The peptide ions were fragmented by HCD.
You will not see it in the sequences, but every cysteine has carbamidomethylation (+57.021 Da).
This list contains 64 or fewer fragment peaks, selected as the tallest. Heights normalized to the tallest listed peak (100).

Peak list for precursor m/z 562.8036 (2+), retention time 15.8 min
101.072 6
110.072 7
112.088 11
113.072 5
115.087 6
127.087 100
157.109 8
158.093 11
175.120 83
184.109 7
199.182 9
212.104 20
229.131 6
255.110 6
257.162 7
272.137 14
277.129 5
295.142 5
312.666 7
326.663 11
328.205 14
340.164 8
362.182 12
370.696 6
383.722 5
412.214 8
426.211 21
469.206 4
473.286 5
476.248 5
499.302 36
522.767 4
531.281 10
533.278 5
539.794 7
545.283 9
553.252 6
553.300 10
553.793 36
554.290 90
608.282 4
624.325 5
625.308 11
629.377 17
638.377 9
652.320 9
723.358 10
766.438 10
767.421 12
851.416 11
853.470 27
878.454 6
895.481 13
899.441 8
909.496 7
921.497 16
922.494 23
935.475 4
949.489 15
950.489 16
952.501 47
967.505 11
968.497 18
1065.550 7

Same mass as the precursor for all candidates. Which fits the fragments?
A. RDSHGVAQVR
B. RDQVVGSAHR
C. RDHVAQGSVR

Option A. The b and y ions that match come to 17 for A, 5 for B and 7 for C.

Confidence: firm, 99%
Assigned peaks: 101.072 -> immonium Q, 110.072 -> immonium H, 112.088 -> immonium R-NH3, 157.109 -> y_1-H2O, 158.093 -> y_1-NH3, 175.120 -> y_1, 255.110 -> b_2-NH3, 257.162 -> y_2-NH3, 272.137 -> b_2, 277.129 -> b_5^2+, 326.663 -> b_6^2+, 362.182 -> b_7^2+, 383.722 -> y_7^2+, 426.211 -> b_8^2+, 473.286 -> y_4, 553.252 -> b_5, 553.793 -> p-H2O^2+, 554.290 -> p-NH3^2+, 624.325 -> a_6, 629.377 -> y_6, 652.320 -> b_6, 723.358 -> b_7, 766.438 -> y_7, 851.416 -> b_8, 853.470 -> y_8, 922.494 -> a_9, 950.489 -> b_9, 968.497 -> y_9